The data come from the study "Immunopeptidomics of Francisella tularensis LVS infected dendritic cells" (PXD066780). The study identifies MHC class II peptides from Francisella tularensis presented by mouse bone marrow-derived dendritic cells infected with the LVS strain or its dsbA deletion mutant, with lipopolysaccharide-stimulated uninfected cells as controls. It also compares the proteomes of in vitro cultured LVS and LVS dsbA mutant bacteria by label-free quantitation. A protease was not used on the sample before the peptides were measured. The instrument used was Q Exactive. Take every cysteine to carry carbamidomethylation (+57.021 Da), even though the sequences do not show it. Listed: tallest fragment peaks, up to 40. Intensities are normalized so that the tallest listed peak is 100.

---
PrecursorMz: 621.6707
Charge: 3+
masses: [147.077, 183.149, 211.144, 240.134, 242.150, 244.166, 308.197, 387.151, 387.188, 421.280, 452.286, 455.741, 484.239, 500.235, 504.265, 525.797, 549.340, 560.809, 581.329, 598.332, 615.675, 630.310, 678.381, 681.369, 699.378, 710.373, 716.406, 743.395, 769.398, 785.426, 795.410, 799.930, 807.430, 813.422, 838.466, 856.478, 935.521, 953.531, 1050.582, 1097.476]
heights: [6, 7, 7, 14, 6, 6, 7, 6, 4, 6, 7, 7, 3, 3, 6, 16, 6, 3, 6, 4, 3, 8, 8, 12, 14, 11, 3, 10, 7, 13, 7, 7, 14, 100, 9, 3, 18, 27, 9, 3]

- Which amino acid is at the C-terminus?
  That is proline (P).

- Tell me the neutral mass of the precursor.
  The value is 1861.990 Da, the product of (m/z − 1.00728) and 3.

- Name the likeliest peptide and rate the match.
  LQREATNPPIIQEEKP (0.99)

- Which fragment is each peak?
  183.149 → internal PI-CO
211.144 → internal PI
242.150 → b2+
244.166 → y2+
308.197 → internal PPI
387.151 → internal QEE
387.188 → internal EEK
421.280 → internal PPII
452.286 → internal PIIQ
455.741 → b8++
484.239 → y4-H2O+
500.235 → internal IQEE
504.265 → b9++
525.797 → y9++
549.340 → internal PPIIQ
560.809 → b10++
581.329 → internal PIIQE
598.332 → b5+
630.310 → y5+
678.381 → internal PPIIQE
699.378 → b6+
710.373 → internal PIIQEE
743.395 → y6+
785.426 → a7+
795.410 → b7-H2O+
813.422 → b7+
838.466 → y7-H2O+
856.478 → y7+
935.521 → y8-H2O+
953.531 → y8+
1050.582 → y9+

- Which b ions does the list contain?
  b2, b5, b6, b7, b8, b9 and b10.

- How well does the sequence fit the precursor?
  Expected m/z 621.6705; deviation +0.3 ppm.